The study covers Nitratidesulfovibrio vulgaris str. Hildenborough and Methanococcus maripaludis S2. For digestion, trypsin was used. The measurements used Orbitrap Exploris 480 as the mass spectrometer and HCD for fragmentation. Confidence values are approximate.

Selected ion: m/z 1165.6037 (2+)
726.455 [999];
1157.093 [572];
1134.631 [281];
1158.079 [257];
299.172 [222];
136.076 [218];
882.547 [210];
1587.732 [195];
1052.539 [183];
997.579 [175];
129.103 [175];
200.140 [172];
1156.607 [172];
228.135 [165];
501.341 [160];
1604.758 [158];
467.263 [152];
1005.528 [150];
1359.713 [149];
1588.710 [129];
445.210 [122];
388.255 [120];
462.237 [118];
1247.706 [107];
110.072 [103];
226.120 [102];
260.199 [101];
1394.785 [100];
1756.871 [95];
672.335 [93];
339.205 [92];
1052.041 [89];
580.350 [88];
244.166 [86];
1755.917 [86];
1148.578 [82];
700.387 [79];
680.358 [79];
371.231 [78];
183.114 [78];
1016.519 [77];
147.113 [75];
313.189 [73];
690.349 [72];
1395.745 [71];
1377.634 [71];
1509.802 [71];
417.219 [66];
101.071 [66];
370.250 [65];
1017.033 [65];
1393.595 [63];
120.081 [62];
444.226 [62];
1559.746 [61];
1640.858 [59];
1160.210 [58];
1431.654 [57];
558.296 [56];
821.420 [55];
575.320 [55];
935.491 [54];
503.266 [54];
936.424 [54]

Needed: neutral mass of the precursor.
Neutral mass = 2 × (m/z − 1.00728) = 2329.193 Da.

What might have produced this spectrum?
QVAYLDMDFLHDGVPQLQLK - 0.99

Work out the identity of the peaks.
101.071: a1, 110.072: imm(H), 120.081: imm(F), 129.103: y1-H2O, 136.076: imm(Y), 147.113: y1, 200.140: a2, 226.120: int. PQ, 228.135: b2, 260.199: y2, 299.172: b3, 339.205: int. PQL, 371.231: y3-NH3, 388.255: y3, 444.226: b4-H2O, 445.210: b4-NH3, 462.237: b4, 467.263: int. PQLQ, 501.341: y4, 558.296: b5-NH3, 575.320: b5, 580.350: int. PQLQL, 672.335: b6-H2O, 690.349: b6, 726.455: y6, 882.547: y8, 936.424: b8, 997.579: y9, 1016.519: y17^2, 1052.041: y18^2, 1052.539: y18^2 isotope, 1134.631: y10, 1156.607: p-H2O^2, 1157.093: p-NH3^2, 1247.706: y11, 1394.785: y12, 1509.802: y13, 1587.732: b14-NH3, 1604.758: b14, 1640.858: y14